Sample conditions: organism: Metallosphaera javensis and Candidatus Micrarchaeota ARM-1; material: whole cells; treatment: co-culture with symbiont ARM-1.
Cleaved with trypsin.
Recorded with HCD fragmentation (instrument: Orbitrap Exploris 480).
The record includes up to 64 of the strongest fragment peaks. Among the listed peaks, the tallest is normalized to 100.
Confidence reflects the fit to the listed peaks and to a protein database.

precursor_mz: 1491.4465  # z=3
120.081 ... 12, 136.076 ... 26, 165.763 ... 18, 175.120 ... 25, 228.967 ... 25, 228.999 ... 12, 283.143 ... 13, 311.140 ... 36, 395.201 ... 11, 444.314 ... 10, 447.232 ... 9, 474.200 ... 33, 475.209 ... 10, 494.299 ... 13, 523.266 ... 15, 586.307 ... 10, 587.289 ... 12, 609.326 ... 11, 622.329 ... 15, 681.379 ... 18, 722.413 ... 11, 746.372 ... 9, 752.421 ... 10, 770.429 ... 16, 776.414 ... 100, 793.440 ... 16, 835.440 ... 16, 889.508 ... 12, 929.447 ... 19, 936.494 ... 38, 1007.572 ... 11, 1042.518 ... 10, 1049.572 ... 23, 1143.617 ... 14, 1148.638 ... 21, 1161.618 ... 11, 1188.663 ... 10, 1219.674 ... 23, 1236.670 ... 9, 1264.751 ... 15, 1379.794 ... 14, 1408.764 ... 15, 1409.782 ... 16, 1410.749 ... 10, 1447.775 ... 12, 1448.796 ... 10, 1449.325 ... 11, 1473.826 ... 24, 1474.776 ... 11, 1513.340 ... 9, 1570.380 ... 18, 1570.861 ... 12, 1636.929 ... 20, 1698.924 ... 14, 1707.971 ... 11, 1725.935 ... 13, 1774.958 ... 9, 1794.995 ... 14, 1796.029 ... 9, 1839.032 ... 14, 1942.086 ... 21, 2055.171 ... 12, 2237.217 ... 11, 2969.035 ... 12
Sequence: none found